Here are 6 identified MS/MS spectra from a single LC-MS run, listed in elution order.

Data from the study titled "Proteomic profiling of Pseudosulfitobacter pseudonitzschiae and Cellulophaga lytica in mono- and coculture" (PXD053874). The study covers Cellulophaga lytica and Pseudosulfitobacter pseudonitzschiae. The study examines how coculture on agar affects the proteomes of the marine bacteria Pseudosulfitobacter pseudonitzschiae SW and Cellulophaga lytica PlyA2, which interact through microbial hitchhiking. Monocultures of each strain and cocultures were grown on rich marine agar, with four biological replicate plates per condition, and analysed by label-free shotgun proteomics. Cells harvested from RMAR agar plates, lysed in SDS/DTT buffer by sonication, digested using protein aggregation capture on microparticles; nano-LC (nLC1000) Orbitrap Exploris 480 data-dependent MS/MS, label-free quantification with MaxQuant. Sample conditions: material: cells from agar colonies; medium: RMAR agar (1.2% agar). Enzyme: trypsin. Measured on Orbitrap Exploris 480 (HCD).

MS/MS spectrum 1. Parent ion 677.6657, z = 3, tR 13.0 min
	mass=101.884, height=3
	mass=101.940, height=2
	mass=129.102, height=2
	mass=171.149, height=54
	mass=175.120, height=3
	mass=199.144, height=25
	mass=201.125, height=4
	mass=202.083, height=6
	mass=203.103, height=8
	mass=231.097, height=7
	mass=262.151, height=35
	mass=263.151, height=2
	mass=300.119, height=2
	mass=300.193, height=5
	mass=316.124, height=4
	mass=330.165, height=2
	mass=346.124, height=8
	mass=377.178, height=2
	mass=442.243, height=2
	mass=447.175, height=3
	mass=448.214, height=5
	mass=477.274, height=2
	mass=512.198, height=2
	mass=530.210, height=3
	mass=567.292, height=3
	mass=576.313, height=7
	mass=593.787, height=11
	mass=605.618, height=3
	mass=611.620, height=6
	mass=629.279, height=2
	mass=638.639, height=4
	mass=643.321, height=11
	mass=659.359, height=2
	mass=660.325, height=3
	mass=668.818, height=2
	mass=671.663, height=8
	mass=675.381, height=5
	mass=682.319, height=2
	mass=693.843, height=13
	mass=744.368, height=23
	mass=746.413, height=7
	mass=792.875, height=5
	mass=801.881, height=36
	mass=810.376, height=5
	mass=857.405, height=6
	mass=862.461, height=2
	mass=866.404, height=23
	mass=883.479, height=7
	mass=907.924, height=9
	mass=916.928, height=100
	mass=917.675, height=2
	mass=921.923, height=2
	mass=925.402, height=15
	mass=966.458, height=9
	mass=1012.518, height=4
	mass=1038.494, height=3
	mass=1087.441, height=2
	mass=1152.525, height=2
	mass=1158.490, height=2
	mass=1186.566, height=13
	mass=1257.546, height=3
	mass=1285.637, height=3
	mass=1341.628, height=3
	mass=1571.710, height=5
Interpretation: VVTEDTTVC[+71.0371]EHAVKADSR [good, 90%]
Peak identities:
	mass=101.884, height=3 = unassigned
	mass=101.940, height=2 = unassigned
	mass=129.102, height=2 = unassigned
	mass=171.149, height=54 = a2
	mass=175.120, height=3 = y1
	mass=199.144, height=25 = b2
	mass=201.125, height=4 = int. VT
	mass=202.083, height=6 = unassigned
	mass=203.103, height=8 = int. TT
	mass=231.097, height=7 = int. TE
	mass=262.151, height=35 = y2
	mass=263.151, height=2 = unassigned
	mass=300.119, height=2 = unassigned
	mass=300.193, height=5 = b3
	mass=316.124, height=4 = unassigned
	mass=330.165, height=2 = int. VTE
	mass=346.124, height=8 = int. TED
	mass=377.178, height=2 = y3
	mass=442.243, height=2 = y8++
	mass=447.175, height=3 = int. TEDT
	mass=448.214, height=5 = y4
	mass=477.274, height=2 = unassigned
	mass=512.198, height=2 = unassigned
	mass=530.210, height=3 = unassigned
	mass=567.292, height=3 = unassigned
	mass=576.313, height=7 = y5
	mass=593.787, height=11 = y10++
	mass=605.618, height=3 = unassigned
	mass=611.620, height=6 = y16+++
	mass=629.279, height=2 = unassigned
	mass=638.639, height=4 = unassigned
	mass=643.321, height=11 = y11++
	mass=659.359, height=2 = unassigned
	mass=660.325, height=3 = unassigned
	mass=668.818, height=2 = unassigned
	mass=671.663, height=8 = p-H2O+++
	mass=675.381, height=5 = y6
	mass=682.319, height=2 = unassigned
	mass=693.843, height=13 = y12++
	mass=744.368, height=23 = y13++
	mass=746.413, height=7 = y7
	mass=792.875, height=5 = y14-H2O++
	mass=801.881, height=36 = y14++
	mass=810.376, height=5 = unassigned
	mass=857.405, height=6 = y15-H2O++
	mass=862.461, height=2 = unassigned
	mass=866.404, height=23 = y15++
	mass=883.479, height=7 = y8
	mass=907.924, height=9 = y16-H2O++
	mass=916.928, height=100 = y16++
	mass=917.675, height=2 = unassigned
	mass=921.923, height=2 = unassigned
	mass=925.402, height=15 = unassigned
	mass=966.458, height=9 = y17++
	mass=1012.518, height=4 = y9
	mass=1038.494, height=3 = unassigned
	mass=1087.441, height=2 = unassigned
	mass=1152.525, height=2 = unassigned
	mass=1158.490, height=2 = unassigned
	mass=1186.566, height=13 = y10
	mass=1257.546, height=3 = unassigned
	mass=1285.637, height=3 = y11
	mass=1341.628, height=3 = unassigned
	mass=1571.710, height=5 = unassigned

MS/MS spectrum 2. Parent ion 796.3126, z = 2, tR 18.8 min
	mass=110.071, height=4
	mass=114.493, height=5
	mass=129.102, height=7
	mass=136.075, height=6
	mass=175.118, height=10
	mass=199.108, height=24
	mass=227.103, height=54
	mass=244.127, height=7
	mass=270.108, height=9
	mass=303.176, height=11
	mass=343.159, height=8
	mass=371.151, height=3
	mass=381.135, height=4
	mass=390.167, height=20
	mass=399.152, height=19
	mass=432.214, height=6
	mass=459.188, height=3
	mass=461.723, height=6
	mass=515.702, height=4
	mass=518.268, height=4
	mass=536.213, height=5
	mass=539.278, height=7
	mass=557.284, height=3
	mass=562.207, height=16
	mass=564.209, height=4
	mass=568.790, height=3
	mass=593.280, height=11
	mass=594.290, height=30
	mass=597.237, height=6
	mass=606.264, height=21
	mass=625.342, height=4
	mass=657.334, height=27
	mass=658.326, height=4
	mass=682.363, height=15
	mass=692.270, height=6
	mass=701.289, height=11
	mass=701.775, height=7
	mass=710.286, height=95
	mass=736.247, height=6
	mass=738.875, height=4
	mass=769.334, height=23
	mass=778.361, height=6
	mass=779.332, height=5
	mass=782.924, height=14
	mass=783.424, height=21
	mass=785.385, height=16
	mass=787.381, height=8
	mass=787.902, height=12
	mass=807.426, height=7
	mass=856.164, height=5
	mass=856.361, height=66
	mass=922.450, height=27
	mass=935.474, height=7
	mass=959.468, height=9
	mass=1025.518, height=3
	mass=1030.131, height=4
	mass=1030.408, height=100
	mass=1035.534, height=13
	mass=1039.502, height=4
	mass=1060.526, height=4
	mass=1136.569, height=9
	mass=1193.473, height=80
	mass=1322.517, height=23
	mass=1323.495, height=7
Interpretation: GDPEYC[+71.0371]SYC[+71.0371]EGAR [good, 90%]
Peak identities:
	mass=110.071, height=4 = unassigned
	mass=114.493, height=5 = unassigned
	mass=129.102, height=7 = unassigned
	mass=136.075, height=6 = immonium Y
	mass=175.118, height=10 = y1
	mass=199.108, height=24 = int. PE-CO
	mass=227.103, height=54 = int. PE
	mass=244.127, height=7 = unassigned
	mass=270.108, height=9 = b3
	mass=303.176, height=11 = y3
	mass=343.159, height=8 = unassigned
	mass=371.151, height=3 = unassigned
	mass=381.135, height=4 = b4-H2O
	mass=390.167, height=20 = int. PEY
	mass=399.152, height=19 = b4
	mass=432.214, height=6 = y4
	mass=459.188, height=3 = unassigned
	mass=461.723, height=6 = unassigned
	mass=515.702, height=4 = y8++
	mass=518.268, height=4 = unassigned
	mass=536.213, height=5 = unassigned
	mass=539.278, height=7 = unassigned
	mass=557.284, height=3 = unassigned
	mass=562.207, height=16 = b5
	mass=564.209, height=4 = int. PEYC[+71.0371]
	mass=568.790, height=3 = unassigned
	mass=593.280, height=11 = unassigned
	mass=594.290, height=30 = unassigned
	mass=597.237, height=6 = y9++
	mass=606.264, height=21 = y5
	mass=625.342, height=4 = unassigned
	mass=657.334, height=27 = unassigned
	mass=658.326, height=4 = unassigned
	mass=682.363, height=15 = unassigned
	mass=692.270, height=6 = unassigned
	mass=701.289, height=11 = y11-H2O++
	mass=701.775, height=7 = y11-NH3++
	mass=710.286, height=95 = y11++
	mass=736.247, height=6 = b6
	mass=738.875, height=4 = unassigned
	mass=769.334, height=23 = y6
	mass=778.361, height=6 = unassigned
	mass=779.332, height=5 = unassigned
	mass=782.924, height=14 = unassigned
	mass=783.424, height=21 = unassigned
	mass=785.385, height=16 = unassigned
	mass=787.381, height=8 = unassigned
	mass=787.902, height=12 = unassigned
	mass=807.426, height=7 = unassigned
	mass=856.164, height=5 = unassigned
	mass=856.361, height=66 = y7
	mass=922.450, height=27 = unassigned
	mass=935.474, height=7 = unassigned
	mass=959.468, height=9 = unassigned
	mass=1025.518, height=3 = unassigned
	mass=1030.131, height=4 = unassigned
	mass=1030.408, height=100 = y8
	mass=1035.534, height=13 = unassigned
	mass=1039.502, height=4 = unassigned
	mass=1060.526, height=4 = unassigned
	mass=1136.569, height=9 = unassigned
	mass=1193.473, height=80 = y9
	mass=1322.517, height=23 = y10
	mass=1323.495, height=7 = unassigned

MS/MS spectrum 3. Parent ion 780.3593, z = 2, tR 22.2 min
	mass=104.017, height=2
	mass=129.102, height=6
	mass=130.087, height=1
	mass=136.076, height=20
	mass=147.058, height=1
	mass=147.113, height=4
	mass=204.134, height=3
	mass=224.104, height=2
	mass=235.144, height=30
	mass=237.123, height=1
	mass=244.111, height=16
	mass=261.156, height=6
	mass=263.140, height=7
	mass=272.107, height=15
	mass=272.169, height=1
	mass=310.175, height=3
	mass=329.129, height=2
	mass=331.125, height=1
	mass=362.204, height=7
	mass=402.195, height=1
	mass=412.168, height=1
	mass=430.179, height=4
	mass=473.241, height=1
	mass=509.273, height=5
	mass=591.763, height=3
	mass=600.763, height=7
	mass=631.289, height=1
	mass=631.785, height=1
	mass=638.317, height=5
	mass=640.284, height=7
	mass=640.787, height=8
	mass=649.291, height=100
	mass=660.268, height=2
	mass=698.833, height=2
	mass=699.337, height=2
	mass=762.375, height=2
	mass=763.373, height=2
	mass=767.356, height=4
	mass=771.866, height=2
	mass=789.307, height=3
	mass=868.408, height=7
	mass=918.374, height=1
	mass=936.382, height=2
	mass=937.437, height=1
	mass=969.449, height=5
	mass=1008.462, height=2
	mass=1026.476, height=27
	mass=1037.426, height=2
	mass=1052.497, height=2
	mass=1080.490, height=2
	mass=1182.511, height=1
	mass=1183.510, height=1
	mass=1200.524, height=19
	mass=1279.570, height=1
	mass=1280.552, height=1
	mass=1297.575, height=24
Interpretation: YVPC[+71.0371]GTTEEFTGGK [good, 90%]
Peak identities:
	mass=104.017, height=2 = unassigned
	mass=129.102, height=6 = y1-H2O
	mass=130.087, height=1 = y1-NH3
	mass=136.076, height=20 = immonium Y
	mass=147.058, height=1 = unassigned
	mass=147.113, height=4 = y1
	mass=204.134, height=3 = y2
	mass=224.104, height=2 = unassigned
	mass=235.144, height=30 = a2
	mass=237.123, height=1 = unassigned
	mass=244.111, height=16 = int. PC[+71.0371]-CO
	mass=261.156, height=6 = y3
	mass=263.140, height=7 = b2
	mass=272.107, height=15 = int. PC[+71.0371]
	mass=272.169, height=1 = unassigned
	mass=310.175, height=3 = unassigned
	mass=329.129, height=2 = int. PC[+71.0371]G
	mass=331.125, height=1 = unassigned
	mass=362.204, height=7 = y4
	mass=402.195, height=1 = unassigned
	mass=412.168, height=1 = unassigned
	mass=430.179, height=4 = int. PC[+71.0371]GT
	mass=473.241, height=1 = unassigned
	mass=509.273, height=5 = y5
	mass=591.763, height=3 = y11-H2O++
	mass=600.763, height=7 = y11++
	mass=631.289, height=1 = unassigned
	mass=631.785, height=1 = unassigned
	mass=638.317, height=5 = y6
	mass=640.284, height=7 = y12-H2O++
	mass=640.787, height=8 = y12-H2O++ M+1
	mass=649.291, height=100 = y12++
	mass=660.268, height=2 = int. PC[+71.0371]GTTE
	mass=698.833, height=2 = unassigned
	mass=699.337, height=2 = unassigned
	mass=762.375, height=2 = unassigned
	mass=763.373, height=2 = unassigned
	mass=767.356, height=4 = y7
	mass=771.866, height=2 = unassigned
	mass=789.307, height=3 = unassigned
	mass=868.408, height=7 = y8
	mass=918.374, height=1 = unassigned
	mass=936.382, height=2 = unassigned
	mass=937.437, height=1 = unassigned
	mass=969.449, height=5 = y9
	mass=1008.462, height=2 = y10-H2O
	mass=1026.476, height=27 = y10
	mass=1037.426, height=2 = unassigned
	mass=1052.497, height=2 = unassigned
	mass=1080.490, height=2 = unassigned
	mass=1182.511, height=1 = y11-H2O
	mass=1183.510, height=1 = y11-H2O M+1
	mass=1200.524, height=19 = y11
	mass=1279.570, height=1 = y12-H2O
	mass=1280.552, height=1 = y12-NH3
	mass=1297.575, height=24 = y12

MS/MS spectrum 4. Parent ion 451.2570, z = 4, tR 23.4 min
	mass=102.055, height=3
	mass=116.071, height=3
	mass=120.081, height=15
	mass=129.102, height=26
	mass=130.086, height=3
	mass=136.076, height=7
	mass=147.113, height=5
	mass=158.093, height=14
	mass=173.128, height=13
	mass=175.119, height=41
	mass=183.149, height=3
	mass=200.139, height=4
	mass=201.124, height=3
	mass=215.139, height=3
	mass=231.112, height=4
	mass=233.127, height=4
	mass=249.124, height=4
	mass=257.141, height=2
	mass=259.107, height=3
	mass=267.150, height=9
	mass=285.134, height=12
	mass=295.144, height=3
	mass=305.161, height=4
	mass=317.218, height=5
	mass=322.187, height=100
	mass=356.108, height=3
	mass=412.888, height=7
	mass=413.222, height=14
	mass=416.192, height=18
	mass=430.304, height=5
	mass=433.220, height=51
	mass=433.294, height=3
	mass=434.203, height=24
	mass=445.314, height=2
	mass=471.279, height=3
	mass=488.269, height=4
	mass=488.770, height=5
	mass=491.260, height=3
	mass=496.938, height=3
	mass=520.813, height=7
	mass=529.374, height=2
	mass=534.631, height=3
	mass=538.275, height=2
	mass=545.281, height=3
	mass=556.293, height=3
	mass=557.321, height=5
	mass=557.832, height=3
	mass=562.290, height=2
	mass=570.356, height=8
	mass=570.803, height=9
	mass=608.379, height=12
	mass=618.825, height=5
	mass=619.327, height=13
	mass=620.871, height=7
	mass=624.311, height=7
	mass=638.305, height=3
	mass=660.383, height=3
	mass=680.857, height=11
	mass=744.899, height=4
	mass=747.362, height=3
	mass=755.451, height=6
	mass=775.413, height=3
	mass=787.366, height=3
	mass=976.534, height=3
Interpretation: TVIKITAEELERSQGK [good, 90%]
Modified residues: none; Molecular formula: C77H136N22O27; Theoretical neutral mass: 1800.9945 Da; Mass error: +2.4 ppm
Peak identities:
	mass=102.055, height=3 = immonium E
	mass=116.071, height=3 = unassigned
	mass=120.081, height=15 = unassigned
	mass=129.102, height=26 = y1-H2O
	mass=130.086, height=3 = y1-NH3
	mass=136.076, height=7 = unassigned
	mass=147.113, height=5 = y1
	mass=158.093, height=14 = unassigned
	mass=173.128, height=13 = a2
	mass=175.119, height=41 = unassigned
	mass=183.149, height=3 = unassigned
	mass=200.139, height=4 = unassigned
	mass=201.124, height=3 = b2
	mass=215.139, height=3 = unassigned
	mass=231.112, height=4 = unassigned
	mass=233.127, height=4 = unassigned
	mass=249.124, height=4 = unassigned
	mass=257.141, height=2 = unassigned
	mass=259.107, height=3 = unassigned
	mass=267.150, height=9 = unassigned
	mass=285.134, height=12 = unassigned
	mass=295.144, height=3 = unassigned
	mass=305.161, height=4 = unassigned
	mass=317.218, height=5 = unassigned
	mass=322.187, height=100 = unassigned
	mass=356.108, height=3 = unassigned
	mass=412.888, height=7 = unassigned
	mass=413.222, height=14 = unassigned
	mass=416.192, height=18 = unassigned
	mass=430.304, height=5 = unassigned
	mass=433.220, height=51 = unassigned
	mass=433.294, height=3 = unassigned
	mass=434.203, height=24 = unassigned
	mass=445.314, height=2 = unassigned
	mass=471.279, height=3 = unassigned
	mass=488.269, height=4 = unassigned
	mass=488.770, height=5 = unassigned
	mass=491.260, height=3 = unassigned
	mass=496.938, height=3 = y13+++
	mass=520.813, height=7 = unassigned
	mass=529.374, height=2 = unassigned
	mass=534.631, height=3 = y14+++
	mass=538.275, height=2 = y9++
	mass=545.281, height=3 = unassigned
	mass=556.293, height=3 = unassigned
	mass=557.321, height=5 = y5-H2O
	mass=557.832, height=3 = unassigned
	mass=562.290, height=2 = unassigned
	mass=570.356, height=8 = unassigned
	mass=570.803, height=9 = unassigned
	mass=608.379, height=12 = unassigned
	mass=618.825, height=5 = unassigned
	mass=619.327, height=13 = unassigned
	mass=620.871, height=7 = unassigned
	mass=624.311, height=7 = y11++
	mass=638.305, height=3 = unassigned
	mass=660.383, height=3 = unassigned
	mass=680.857, height=11 = y12++
	mass=744.899, height=4 = y13++
	mass=747.362, height=3 = unassigned
	mass=755.451, height=6 = unassigned
	mass=775.413, height=3 = unassigned
	mass=787.366, height=3 = unassigned
	mass=976.534, height=3 = unassigned

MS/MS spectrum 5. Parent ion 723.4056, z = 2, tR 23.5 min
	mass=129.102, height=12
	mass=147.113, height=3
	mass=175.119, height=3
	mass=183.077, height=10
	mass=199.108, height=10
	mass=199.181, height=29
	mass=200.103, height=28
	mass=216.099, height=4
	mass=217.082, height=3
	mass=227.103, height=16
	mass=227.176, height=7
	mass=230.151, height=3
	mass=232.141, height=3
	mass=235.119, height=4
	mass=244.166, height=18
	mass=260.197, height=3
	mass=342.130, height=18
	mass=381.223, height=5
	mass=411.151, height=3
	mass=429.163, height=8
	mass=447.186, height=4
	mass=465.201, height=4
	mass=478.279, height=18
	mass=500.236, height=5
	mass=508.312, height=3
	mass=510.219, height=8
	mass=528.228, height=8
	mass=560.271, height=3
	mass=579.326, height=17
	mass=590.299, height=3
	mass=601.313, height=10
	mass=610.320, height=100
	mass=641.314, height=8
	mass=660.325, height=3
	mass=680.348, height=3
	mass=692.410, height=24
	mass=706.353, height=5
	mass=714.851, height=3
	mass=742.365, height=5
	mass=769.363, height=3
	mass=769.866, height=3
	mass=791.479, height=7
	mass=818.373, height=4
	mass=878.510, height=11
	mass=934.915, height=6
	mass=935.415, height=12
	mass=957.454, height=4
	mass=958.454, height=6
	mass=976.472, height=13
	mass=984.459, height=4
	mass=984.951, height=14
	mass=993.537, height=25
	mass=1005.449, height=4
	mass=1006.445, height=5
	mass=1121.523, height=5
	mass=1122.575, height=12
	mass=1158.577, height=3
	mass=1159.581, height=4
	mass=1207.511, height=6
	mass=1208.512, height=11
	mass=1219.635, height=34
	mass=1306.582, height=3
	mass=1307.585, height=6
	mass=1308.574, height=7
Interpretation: LIPEDSVLTPHPK [firm, 99%]
Modified residues: none; Molecular formula: C66H108N16O20; Theoretical neutral mass: 1444.7926 Da; Mass error: +2.8 ppm
Peak identities:
	mass=129.102, height=12 = y1-H2O
	mass=147.113, height=3 = y1
	mass=175.119, height=3 = unassigned
	mass=183.077, height=10 = unassigned
	mass=199.108, height=10 = int. TP
	mass=199.181, height=29 = a2
	mass=200.103, height=28 = unassigned
	mass=216.099, height=4 = unassigned
	mass=217.082, height=3 = unassigned
	mass=227.103, height=16 = int. PE
	mass=227.176, height=7 = b2
	mass=230.151, height=3 = unassigned
	mass=232.141, height=3 = unassigned
	mass=235.119, height=4 = int. PH
	mass=244.166, height=18 = y2
	mass=260.197, height=3 = unassigned
	mass=342.130, height=18 = int. PED
	mass=381.223, height=5 = y3
	mass=411.151, height=3 = unassigned
	mass=429.163, height=8 = int. PEDS
	mass=447.186, height=4 = unassigned
	mass=465.201, height=4 = unassigned
	mass=478.279, height=18 = y4
	mass=500.236, height=5 = unassigned
	mass=508.312, height=3 = unassigned
	mass=510.219, height=8 = unassigned
	mass=528.228, height=8 = int. PEDSV
	mass=560.271, height=3 = unassigned
	mass=579.326, height=17 = y5
	mass=590.299, height=3 = unassigned
	mass=601.313, height=10 = y11-H2O++
	mass=610.320, height=100 = y11++
	mass=641.314, height=8 = int. PEDSVL
	mass=660.325, height=3 = unassigned
	mass=680.348, height=3 = unassigned
	mass=692.410, height=24 = y6
	mass=706.353, height=5 = unassigned
	mass=714.851, height=3 = unassigned
	mass=742.365, height=5 = unassigned
	mass=769.363, height=3 = unassigned
	mass=769.866, height=3 = unassigned
	mass=791.479, height=7 = y7
	mass=818.373, height=4 = unassigned
	mass=878.510, height=11 = y8
	mass=934.915, height=6 = unassigned
	mass=935.415, height=12 = unassigned
	mass=957.454, height=4 = unassigned
	mass=958.454, height=6 = unassigned
	mass=976.472, height=13 = unassigned
	mass=984.459, height=4 = unassigned
	mass=984.951, height=14 = unassigned
	mass=993.537, height=25 = y9
	mass=1005.449, height=4 = unassigned
	mass=1006.445, height=5 = unassigned
	mass=1121.523, height=5 = unassigned
	mass=1122.575, height=12 = y10
	mass=1158.577, height=3 = unassigned
	mass=1159.581, height=4 = unassigned
	mass=1207.511, height=6 = unassigned
	mass=1208.512, height=11 = unassigned
	mass=1219.635, height=34 = y11
	mass=1306.582, height=3 = unassigned
	mass=1307.585, height=6 = unassigned
	mass=1308.574, height=7 = unassigned

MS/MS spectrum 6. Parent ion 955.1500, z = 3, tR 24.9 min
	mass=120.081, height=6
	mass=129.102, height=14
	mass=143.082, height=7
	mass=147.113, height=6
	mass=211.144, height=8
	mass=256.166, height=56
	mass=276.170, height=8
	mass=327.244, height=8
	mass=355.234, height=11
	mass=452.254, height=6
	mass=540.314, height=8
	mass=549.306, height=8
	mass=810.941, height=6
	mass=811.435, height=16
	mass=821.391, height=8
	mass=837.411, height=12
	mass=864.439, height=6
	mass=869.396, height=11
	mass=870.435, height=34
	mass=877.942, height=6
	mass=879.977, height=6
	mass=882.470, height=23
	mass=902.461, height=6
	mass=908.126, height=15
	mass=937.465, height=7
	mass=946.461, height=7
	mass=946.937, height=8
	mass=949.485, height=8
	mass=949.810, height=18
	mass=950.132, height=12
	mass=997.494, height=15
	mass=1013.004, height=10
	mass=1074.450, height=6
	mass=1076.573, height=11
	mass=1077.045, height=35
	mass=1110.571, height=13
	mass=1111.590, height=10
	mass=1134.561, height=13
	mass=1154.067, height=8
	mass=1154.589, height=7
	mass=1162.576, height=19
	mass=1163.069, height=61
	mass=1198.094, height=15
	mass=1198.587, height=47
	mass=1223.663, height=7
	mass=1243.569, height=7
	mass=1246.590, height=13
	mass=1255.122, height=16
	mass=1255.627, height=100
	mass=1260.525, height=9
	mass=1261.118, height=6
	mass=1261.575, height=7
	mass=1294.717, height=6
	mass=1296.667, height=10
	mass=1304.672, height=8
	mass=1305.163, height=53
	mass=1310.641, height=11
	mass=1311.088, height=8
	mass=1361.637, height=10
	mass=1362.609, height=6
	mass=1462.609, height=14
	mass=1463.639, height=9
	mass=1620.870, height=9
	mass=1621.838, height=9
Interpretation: AAIVNAGDGAHEHPTQALLDSYSIREK [good, 90%]
Modified residues: none; Molecular formula: C123H195N37O42; Theoretical neutral mass: 2862.4260 Da; Mass error: +0.7 ppm
Peak identities:
	mass=120.081, height=6 = unassigned
	mass=129.102, height=14 = y1-H2O
	mass=143.082, height=7 = b2
	mass=147.113, height=6 = y1
	mass=211.144, height=8 = unassigned
	mass=256.166, height=56 = b3
	mass=276.170, height=8 = unassigned
	mass=327.244, height=8 = unassigned
	mass=355.234, height=11 = b4
	mass=452.254, height=6 = b5-NH3
	mass=540.314, height=8 = b6
	mass=549.306, height=8 = unassigned
	mass=810.941, height=6 = y14++
	mass=811.435, height=16 = unassigned
	mass=821.391, height=8 = unassigned
	mass=837.411, height=12 = unassigned
	mass=864.439, height=6 = unassigned
	mass=869.396, height=11 = unassigned
	mass=870.435, height=34 = unassigned
	mass=877.942, height=6 = unassigned
	mass=879.977, height=6 = unassigned
	mass=882.470, height=23 = y7
	mass=902.461, height=6 = unassigned
	mass=908.126, height=15 = unassigned
	mass=937.465, height=7 = unassigned
	mass=946.461, height=7 = unassigned
	mass=946.937, height=8 = unassigned
	mass=949.485, height=8 = p-NH3+++
	mass=949.810, height=18 = unassigned
	mass=950.132, height=12 = unassigned
	mass=997.494, height=15 = y8
	mass=1013.004, height=10 = unassigned
	mass=1074.450, height=6 = unassigned
	mass=1076.573, height=11 = unassigned
	mass=1077.045, height=35 = unassigned
	mass=1110.571, height=13 = y9
	mass=1111.590, height=10 = unassigned
	mass=1134.561, height=13 = unassigned
	mass=1154.067, height=8 = y21-NH3++
	mass=1154.589, height=7 = unassigned
	mass=1162.576, height=19 = y21++
	mass=1163.069, height=61 = unassigned
	mass=1198.094, height=15 = y22++
	mass=1198.587, height=47 = unassigned
	mass=1223.663, height=7 = y10
	mass=1243.569, height=7 = b13
	mass=1246.590, height=13 = y23-NH3++
	mass=1255.122, height=16 = y23++
	mass=1255.627, height=100 = unassigned
	mass=1260.525, height=9 = unassigned
	mass=1261.118, height=6 = unassigned
	mass=1261.575, height=7 = unassigned
	mass=1294.717, height=6 = y11
	mass=1296.667, height=10 = unassigned
	mass=1304.672, height=8 = unassigned
	mass=1305.163, height=53 = unassigned
	mass=1310.641, height=11 = unassigned
	mass=1311.088, height=8 = unassigned
	mass=1361.637, height=10 = unassigned
	mass=1362.609, height=6 = unassigned
	mass=1462.609, height=14 = unassigned
	mass=1463.639, height=9 = unassigned
	mass=1620.870, height=9 = y14
	mass=1621.838, height=9 = unassigned